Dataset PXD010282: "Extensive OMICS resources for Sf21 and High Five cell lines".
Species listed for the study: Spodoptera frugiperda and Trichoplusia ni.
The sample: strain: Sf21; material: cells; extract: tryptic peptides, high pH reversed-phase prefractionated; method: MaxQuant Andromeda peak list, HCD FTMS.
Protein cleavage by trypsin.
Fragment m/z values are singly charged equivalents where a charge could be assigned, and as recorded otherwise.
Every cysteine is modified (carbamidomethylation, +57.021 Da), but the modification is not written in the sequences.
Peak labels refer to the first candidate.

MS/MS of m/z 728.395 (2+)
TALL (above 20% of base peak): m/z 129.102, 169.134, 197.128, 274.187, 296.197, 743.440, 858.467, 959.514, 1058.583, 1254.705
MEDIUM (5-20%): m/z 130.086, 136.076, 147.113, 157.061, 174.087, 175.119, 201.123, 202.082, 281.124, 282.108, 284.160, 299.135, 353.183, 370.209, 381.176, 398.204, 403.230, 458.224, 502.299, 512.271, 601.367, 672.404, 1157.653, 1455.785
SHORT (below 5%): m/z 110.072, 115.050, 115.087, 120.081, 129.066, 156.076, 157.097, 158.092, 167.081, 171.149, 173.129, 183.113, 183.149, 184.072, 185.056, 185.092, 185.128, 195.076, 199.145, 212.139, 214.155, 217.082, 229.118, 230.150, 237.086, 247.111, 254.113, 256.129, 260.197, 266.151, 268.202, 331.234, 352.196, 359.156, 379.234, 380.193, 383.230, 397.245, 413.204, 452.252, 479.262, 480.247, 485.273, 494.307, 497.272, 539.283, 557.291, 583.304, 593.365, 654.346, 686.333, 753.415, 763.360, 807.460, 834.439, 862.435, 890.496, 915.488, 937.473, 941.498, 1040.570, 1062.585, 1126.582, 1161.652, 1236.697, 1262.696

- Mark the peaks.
  175.119 y1+
274.187 y2+
403.230 y3+
502.299 y4+
601.367 y5+
672.404 y6+
743.440 y7+
858.467 y8+
959.514 y9+
1058.583 y10+
1157.653 y11+
1254.705 y12+
202.082 b2+
299.135 b3+
398.204 b4+
497.272 b5+
158.092 y1-NH3+
485.273 y4-NH3+
941.498 y9-H2O+
1040.570 y10-H2O+
1236.697 y12-H2O+
184.072 b2-H2O+
185.056 b2-NH3+
281.124 b3-H2O+
282.108 b3-NH3+
380.193 b4-H2O+
381.176 b4-NH3+
479.262 b5-H2O+
480.247 b5-NH3+
174.087 a2+
370.209 a4+
1455.785 precursor+
157.097 int. SP-CO
167.081 int. SP-H2O
169.134 int. PV-CO
171.149 int. VV-CO
173.129 int. VT-CO
183.113 int. VT-H2O
185.092 int. SP
197.128 int. PV
199.145 int. VV
201.123 int. VT
217.082 int. TD
229.118 int. VE
266.151 int. SPV-H2O
284.160 int. SPV
296.197 int. PVV
359.156 int. TDAA
383.230 int. SPVV
397.245 int. PVVT
512.271 int. PVVTD
583.304 int. PVVTDA

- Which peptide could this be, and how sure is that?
  * NSPVVTDAAVVEVR - very strong, 99%

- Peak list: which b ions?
  b2, b3, b4 and b5.

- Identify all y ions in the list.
  y1, y2, y3, y4, y5, y6, y7, y8, y9, y10, y11 and y12.

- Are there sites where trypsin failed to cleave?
  No, none.